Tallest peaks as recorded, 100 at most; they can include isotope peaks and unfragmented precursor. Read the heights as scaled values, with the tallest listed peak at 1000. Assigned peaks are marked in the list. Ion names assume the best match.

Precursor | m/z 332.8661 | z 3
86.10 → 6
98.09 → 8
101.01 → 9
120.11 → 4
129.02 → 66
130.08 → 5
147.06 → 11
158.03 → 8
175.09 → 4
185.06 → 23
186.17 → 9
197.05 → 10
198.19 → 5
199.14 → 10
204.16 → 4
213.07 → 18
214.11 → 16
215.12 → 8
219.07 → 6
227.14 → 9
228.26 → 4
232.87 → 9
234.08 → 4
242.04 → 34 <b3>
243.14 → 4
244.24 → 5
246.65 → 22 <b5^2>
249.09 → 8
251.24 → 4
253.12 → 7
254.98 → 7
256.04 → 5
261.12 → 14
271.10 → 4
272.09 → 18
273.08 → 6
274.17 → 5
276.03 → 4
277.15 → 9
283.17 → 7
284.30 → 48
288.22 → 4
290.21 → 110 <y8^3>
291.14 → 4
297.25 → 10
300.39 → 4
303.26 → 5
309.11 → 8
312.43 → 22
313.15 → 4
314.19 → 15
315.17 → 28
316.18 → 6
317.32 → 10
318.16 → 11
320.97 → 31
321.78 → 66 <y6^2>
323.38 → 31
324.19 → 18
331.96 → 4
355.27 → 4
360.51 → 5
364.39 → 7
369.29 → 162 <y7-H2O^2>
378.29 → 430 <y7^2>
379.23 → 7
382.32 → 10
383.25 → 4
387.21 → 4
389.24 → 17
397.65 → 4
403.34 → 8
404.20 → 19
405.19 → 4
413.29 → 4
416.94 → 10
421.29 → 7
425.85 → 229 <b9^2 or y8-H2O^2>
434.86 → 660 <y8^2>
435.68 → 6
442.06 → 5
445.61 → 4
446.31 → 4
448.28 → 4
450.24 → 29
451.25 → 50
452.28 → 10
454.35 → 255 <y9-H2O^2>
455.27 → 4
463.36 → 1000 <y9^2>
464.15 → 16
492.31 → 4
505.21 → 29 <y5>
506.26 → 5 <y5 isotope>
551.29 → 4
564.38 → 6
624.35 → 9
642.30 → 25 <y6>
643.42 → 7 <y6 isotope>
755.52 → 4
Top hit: AGIIHTSIGK
Confidence: 0.99
PTMs: none
Bond coverage: 5 of 9
Neutral mass: 995.576 Da

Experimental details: Proteolysis: trypsin. Run on LTQ Orbitrap Velos, fragmented with CID. The fragment scans are low resolution (about ±0.5 m/z).